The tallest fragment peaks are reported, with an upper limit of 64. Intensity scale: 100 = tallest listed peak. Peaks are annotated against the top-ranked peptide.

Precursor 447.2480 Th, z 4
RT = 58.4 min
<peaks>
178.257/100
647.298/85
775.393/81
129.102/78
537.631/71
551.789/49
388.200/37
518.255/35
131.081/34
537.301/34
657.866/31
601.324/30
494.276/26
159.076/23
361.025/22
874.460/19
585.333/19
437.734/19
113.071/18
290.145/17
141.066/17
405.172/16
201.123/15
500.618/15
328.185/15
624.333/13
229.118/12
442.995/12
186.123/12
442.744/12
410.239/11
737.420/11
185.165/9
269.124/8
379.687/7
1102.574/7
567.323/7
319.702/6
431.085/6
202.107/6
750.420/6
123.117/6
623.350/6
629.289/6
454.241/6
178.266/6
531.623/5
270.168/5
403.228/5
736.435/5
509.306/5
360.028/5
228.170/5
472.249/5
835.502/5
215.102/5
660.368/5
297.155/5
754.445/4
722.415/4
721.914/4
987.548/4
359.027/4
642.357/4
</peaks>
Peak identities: 647.298 [y5], 775.393 [y6], 551.789 [y9 2+], 388.200 [y6 2+], 518.255 [y4], 131.081 [a2], 657.866 [y11 2+], 601.324 [y10 2+], 494.276 [y8 2+], 159.076 [b2], 874.460 [y7], 585.333 [b6], 437.734 [y7 2+], 290.145 [y2], 141.066 [b2-H2O], 405.172 [y3], 201.123 [internal-DL-CO], 500.618 [y13 3+], 328.185 [internal-IVD], 229.118 [internal-DL], 442.995 [precursor-NH3 4+], 186.123 [internal-GK], 442.744 [precursor-H2O 4+], 269.124 [b3-H2O], 379.687 [y6-NH3 2+], 1102.574 [y9], 567.323 [b6-H2O], 750.420 [y13 2+], 629.289 [y5-H2O], 454.241 [b5-H2O], 228.170 [internal-VK], 472.249 [b5], 215.102 [internal-VD], 722.415 [y12 2+ iso1], 721.914 [y12 2+], 987.548 [y8]
Proposed peptides:
  GTQGKIVDLVKELDRD (99%)
Mods: none
Molecular formula: C76H132N22O27
Error: -0.2 ppm
Intensity explained: 60%
Backbone bonds with an ion: 13 of 15
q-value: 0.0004
Organism: Homo sapiens

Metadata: The biological source of the sample is Homo sapiens. Sample details: material: brain tumor tissue; clinical group: medulloblastoma; extract: HLA class II immunoprecipitation (Tü39 and L243). Note that the peptides were measured with no protease digestion. The instrument was Orbitrap Fusion Lumos, and the fragmentation method was HCD.